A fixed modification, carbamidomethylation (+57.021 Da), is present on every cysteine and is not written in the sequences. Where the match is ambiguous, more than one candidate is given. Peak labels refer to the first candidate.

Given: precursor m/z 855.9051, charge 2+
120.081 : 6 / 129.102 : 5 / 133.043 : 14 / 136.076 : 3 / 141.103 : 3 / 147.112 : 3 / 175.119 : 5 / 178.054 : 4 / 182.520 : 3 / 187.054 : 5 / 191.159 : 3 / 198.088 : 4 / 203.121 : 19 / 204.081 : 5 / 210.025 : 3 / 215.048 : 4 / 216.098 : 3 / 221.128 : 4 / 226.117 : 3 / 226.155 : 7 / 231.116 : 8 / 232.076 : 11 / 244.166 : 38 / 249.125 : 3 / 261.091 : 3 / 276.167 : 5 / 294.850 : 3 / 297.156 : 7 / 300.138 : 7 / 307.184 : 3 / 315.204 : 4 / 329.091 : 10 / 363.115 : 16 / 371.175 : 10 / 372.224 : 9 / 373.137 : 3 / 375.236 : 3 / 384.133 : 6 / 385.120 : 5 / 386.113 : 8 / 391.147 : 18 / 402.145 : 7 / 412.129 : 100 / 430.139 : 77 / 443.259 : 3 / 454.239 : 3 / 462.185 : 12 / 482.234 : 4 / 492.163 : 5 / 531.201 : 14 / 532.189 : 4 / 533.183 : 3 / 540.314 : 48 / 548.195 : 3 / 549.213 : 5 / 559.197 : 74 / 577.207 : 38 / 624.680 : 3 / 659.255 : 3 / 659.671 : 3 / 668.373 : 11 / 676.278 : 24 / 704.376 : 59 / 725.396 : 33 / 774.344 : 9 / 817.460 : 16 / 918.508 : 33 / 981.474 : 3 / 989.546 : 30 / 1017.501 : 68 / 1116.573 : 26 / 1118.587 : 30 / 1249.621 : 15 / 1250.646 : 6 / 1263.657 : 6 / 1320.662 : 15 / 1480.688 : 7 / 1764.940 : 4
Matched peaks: 704.376 (y6); 918.508 (y8); 989.546 (y9); 1118.587 (y10); 203.121 (a2); 391.147 (b3); 817.460 (y7); 363.115 (internal CAM); 1320.662 (y12); 1249.621 (y11); 133.043 (immonium C(cam)); 462.185 (b4); 231.116 (b2); 1480.688 (y13); 276.167 (y2); 175.119 (y1); 375.236 (y3); 373.137 (b3-H2O)
Likeliest peptide: MVCAMEATLPMTVTR (confidence 0.99)
Modifications: only the fixed ones | Theoretical neutral mass: 1709.7973 Da | Precursor mass error: -1.0 ppm | Matched intensity: 28% | Cleavages seen: 11 of 14 | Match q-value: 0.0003 | Taxon: Chlamydomonas reinhardtii | Measured neutral mass: 1709.796 Da

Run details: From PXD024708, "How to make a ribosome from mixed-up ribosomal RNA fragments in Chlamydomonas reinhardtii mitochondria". Origin (species): Chlamydomonas reinhardtii. The study characterises the mitochondrial ribosome of the green alga Chlamydomonas reinhardtii by biochemistry, cryo-EM, cryo-ET and amiRNA knockdowns. Mitoribosomes were isolated from purified mitochondria by sucrose density gradients, and gradient fractions were analysed by nanoLC-MS/MS to identify their protein composition. Only one run is deposited here. The peptides come from proteins digested with trypsin. The measurements were made on Q Exactive.